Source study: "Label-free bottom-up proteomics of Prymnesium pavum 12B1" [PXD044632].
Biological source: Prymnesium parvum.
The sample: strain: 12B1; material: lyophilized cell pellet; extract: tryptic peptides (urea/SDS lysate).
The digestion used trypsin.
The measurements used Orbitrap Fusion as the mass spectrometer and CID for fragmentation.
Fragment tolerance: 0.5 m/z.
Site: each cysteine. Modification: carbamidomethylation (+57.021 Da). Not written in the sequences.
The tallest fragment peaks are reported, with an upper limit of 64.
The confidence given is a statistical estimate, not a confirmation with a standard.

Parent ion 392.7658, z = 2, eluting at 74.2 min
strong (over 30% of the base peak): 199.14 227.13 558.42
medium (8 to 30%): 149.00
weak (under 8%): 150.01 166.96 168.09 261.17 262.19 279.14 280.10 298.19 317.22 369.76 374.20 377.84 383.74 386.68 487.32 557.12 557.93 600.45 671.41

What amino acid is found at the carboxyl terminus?
Lysine (K).

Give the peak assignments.
y3 317.22, y5 487.32, y6 558.42, y7 671.41, b2 227.13, b3 298.19, b3-H2O 280.10, a2 199.14, precursor-H2O^2 383.74

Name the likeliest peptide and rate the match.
{"LLAGLGLK": "98%"}

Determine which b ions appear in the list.
b2 and b3.

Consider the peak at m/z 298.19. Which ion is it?
m/z 298.19 corresponds to b3, i.e. the first 3 residues (LLA), charge 1+.